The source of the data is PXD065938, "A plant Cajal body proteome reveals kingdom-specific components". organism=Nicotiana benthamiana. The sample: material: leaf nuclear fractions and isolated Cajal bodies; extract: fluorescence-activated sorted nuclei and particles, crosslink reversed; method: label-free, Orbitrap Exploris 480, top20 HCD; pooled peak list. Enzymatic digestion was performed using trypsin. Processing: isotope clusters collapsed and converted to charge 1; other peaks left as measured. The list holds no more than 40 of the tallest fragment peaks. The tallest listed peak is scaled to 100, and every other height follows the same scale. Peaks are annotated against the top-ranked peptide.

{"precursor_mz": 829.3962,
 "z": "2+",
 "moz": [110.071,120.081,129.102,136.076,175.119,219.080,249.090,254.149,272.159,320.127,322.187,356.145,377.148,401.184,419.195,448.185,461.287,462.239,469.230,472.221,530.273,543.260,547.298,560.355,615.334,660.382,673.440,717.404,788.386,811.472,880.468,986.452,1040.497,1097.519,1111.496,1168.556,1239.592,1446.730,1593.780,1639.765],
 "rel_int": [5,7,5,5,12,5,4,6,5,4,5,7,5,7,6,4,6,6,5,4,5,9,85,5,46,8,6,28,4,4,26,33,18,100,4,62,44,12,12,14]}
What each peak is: [(175.119, "y1 +R"), (322.187, "y2 +F"), (547.298, "y4 +PQ"), (660.382, "y5 +L"), (717.404, "y6 +G"), (880.468, "y7 +Y"), (1040.497, "y8 +C[Carbamidomethyl]"), (1097.519, "y9 +G"), (1168.556, "y10 +A"), (1239.592, "y11 +A"), (272.159, "b3 +LGT"), (419.195, "b4 +M[Oxidation]"), (1111.496, "b11"), (530.273, "y4-NH3"), (254.149, "b3-H2O"), (401.184, "b4-H2O"), (472.221, "b5-H2O"), (543.260, "b6-H2O"), (219.080, "internal-M[Oxidation]A"), (249.090, "internal-TM[Oxidation]"), (320.127, "internal-TM[Oxidation]A"), (377.148, "internal-GTM[Oxidation]A"), (120.081, "F immonium"), (136.076, "Y immonium")]
Match: LGTM[Oxidation]AAGC[Carbamidomethyl]YGLPQFR
How sure: 0.99
Formula: C72H112N20O21S2
Bond coverage: 11 of 14
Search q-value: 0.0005